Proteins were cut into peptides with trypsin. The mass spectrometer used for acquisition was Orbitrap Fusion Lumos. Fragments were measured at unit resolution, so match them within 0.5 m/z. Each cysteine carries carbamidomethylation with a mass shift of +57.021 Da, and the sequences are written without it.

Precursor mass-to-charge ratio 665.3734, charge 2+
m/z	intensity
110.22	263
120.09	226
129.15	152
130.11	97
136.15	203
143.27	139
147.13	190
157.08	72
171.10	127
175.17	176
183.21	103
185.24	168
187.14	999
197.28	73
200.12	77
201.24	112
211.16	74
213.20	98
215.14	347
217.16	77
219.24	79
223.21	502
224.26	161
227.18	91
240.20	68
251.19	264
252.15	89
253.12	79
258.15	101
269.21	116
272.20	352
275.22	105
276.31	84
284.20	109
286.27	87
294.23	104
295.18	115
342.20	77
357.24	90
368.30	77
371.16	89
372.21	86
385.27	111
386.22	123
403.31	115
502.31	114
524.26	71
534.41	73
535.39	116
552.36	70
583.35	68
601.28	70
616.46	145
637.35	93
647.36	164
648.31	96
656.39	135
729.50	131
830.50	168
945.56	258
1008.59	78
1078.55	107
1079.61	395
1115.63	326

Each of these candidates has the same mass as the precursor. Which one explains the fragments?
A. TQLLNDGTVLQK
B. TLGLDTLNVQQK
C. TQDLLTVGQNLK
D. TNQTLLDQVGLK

Option B. A count of matched b and y ions gives 2 for A, 13 for B, 2 for C and 1 for D.

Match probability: 0.99
Annotation: y1-H2O (129.15), y1 (147.13), a2 (187.14), b2-H2O (197.28), b2 (215.14), y2-NH3 (258.15), b3 (272.20), y2 (275.22), a4 (357.24), b4-NH3 (368.30), b4 (385.27), y3-NH3 (386.22), y3 (403.31), y4 (502.31), b6-H2O (583.35), b6 (601.28), y5 (616.46), precursor-H2O 2+ (656.39), y6 (729.50), y7 (830.50), y8 (945.56), y10 (1115.63)